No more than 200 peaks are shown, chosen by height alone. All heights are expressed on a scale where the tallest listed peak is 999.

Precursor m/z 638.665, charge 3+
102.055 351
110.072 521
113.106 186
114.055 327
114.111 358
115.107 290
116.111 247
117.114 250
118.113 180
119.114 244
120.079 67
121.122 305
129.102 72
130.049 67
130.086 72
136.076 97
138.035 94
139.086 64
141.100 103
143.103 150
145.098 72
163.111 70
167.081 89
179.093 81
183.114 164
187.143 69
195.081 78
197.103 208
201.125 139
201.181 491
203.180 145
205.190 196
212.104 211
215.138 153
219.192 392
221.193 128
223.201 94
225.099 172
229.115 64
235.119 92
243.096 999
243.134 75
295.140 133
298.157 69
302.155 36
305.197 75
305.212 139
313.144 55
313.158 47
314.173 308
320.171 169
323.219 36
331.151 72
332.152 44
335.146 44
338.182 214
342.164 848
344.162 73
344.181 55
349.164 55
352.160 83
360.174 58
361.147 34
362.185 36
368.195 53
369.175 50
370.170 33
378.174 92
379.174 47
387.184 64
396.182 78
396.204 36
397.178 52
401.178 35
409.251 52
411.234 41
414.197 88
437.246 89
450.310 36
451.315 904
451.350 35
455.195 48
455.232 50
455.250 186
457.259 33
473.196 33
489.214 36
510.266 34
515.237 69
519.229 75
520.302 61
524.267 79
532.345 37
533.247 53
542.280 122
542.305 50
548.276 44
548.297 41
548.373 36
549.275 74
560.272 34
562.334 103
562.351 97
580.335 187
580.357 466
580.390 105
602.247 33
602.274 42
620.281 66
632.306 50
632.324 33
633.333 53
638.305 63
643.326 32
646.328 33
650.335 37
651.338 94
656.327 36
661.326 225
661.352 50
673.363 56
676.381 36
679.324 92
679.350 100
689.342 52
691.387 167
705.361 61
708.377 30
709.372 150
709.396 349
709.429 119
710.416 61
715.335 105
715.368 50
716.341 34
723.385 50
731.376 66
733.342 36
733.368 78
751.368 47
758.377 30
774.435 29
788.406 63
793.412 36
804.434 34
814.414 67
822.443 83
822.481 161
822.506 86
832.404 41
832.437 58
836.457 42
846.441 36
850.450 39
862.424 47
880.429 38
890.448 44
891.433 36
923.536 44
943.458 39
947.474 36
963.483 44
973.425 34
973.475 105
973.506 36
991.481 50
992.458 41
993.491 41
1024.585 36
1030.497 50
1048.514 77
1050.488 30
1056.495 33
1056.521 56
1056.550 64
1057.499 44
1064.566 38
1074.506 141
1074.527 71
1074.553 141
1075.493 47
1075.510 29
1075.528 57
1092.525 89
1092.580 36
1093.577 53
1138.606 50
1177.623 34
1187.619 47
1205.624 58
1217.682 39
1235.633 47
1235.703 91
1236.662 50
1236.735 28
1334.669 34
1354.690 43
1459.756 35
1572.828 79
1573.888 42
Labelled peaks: Imm-E 102.055; Imm-H 110.072; reporter ion 113.106; reporter ion 114.111; reporter ion 115.107; reporter ion 116.111; reporter ion 117.114; reporter ion 118.113; reporter ion 119.114; reporter ion 121.122; TL-CO internal 187.143; SH-CO internal 197.103; PN internal 212.104; TL internal 215.138; SH internal 225.099; EV internal 229.115; HP internal 235.119; b(2) 243.096; LE internal 243.134; cleaved tag 305.212; a(3) 314.173; ISH-H2O internal 320.171; ISH internal 338.182; b(3) 342.164; TLE internal 344.181; PNTT internal 414.197; VISH internal 437.246; y(1) 451.315; b(4) 455.250; b(5)-H2O 524.267; b(5) 542.280; y(2)-H2O 562.351; y(2) 580.357; b(6)-H2O 661.326; y(3)-H2O 691.387; y(3) 709.396; b(7)-H2O 758.377; y(4) 822.481; y(12)^2 836.457; y(5) 923.536; a(9) 963.483; b(9)-H2O 973.475; b(9) 991.481; y(6) 1024.585; b(10)-H2O 1074.527; b(10)-NH3 1075.493; b(10) 1092.525; y(7) 1138.606; b(11) 1205.624; b(12) 1334.669; y(10) 1459.756; y(11) 1572.828
Candidate sequences:
  (ac)-AEVISHPNTTLEEK(itraq8), probability 99%
Modified residues: acetylation on the N-terminus and an iTRAQ 8-plex tag on K14 | Monoisotopic mass: 1913.0049 Da | Share of listed intensity explained: 51% | Order not fixed by the main ion series: A1-E2, H6-P7

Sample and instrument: The analysed material came from Arachis hypogaea. Conditions of this sample: run type: fraction series; material: shell; extract: high-pH reversed-phase peptide fraction; itraq channels: mixed treatment conditions. The sample was digested using trypsin. Instrument: TripleTOF 5600.